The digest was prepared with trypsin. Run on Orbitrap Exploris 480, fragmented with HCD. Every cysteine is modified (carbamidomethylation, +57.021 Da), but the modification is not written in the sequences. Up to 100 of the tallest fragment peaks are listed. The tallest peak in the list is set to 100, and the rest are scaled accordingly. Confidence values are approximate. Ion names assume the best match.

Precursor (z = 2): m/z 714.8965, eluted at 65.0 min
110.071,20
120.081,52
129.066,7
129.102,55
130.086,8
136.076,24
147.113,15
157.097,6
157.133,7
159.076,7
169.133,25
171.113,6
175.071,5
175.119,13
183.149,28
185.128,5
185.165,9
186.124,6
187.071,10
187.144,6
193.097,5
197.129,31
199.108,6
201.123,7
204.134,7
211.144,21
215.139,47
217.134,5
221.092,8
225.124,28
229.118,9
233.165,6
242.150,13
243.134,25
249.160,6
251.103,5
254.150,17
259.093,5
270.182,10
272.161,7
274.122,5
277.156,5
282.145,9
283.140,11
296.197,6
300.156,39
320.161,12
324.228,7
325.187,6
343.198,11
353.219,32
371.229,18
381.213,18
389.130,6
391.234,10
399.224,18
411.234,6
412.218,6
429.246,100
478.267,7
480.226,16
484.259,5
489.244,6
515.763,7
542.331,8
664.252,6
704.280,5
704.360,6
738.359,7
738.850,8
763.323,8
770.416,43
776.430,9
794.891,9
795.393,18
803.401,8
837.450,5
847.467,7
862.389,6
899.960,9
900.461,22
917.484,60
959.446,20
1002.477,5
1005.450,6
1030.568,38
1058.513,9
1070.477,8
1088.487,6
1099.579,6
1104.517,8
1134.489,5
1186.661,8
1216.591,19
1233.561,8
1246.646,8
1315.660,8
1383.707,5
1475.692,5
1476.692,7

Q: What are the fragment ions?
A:
120.081 imm F
129.102 y1-H2O
130.086 y1-NH3
147.113 y1
157.097 internal GV
171.113 internal LG
183.149 internal LP-CO
211.144 internal LP
215.139 a2
225.124 b2-H2O
243.134 b2
270.182 internal LGV
272.161 a3
282.145 b3-H2O
283.140 internal PGQ
300.156 b3
325.187 internal NLP
371.229 a4
381.213 b4-H2O
399.224 b4
411.234 y4-H2O
412.218 y4-NH3
429.246 y4
542.331 y5
770.416 y8
900.461 y9-NH3
917.484 y9
1030.568 y10
1186.661 y12

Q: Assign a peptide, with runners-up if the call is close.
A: {"ELGVIFGGNLPGQK": "98%"}
Probably mixed in: AGLTPILCVGENLANREEGK/3 at m/z 714.37, with b2 129.066, y2 204.134, b3 242.150, b4 343.198, y7 803.401, y11 1216.591, y12 1315.660, y13 1475.692